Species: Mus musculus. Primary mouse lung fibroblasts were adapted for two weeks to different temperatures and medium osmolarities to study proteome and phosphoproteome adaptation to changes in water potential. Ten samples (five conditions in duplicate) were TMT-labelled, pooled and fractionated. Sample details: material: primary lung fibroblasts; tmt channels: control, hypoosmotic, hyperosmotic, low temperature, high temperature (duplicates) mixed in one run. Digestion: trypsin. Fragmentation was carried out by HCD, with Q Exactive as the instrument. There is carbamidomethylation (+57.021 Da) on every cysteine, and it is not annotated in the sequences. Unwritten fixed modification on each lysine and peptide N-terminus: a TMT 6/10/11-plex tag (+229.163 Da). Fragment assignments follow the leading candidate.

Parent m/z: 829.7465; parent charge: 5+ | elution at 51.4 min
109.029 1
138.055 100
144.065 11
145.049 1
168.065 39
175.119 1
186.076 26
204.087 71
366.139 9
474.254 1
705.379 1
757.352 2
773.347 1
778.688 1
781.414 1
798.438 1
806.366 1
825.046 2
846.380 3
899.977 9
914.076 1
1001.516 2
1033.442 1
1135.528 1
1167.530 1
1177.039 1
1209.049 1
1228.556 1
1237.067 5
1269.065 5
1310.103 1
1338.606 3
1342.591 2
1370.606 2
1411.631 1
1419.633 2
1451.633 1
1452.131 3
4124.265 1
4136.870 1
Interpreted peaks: no assignments
Leading candidate: unknown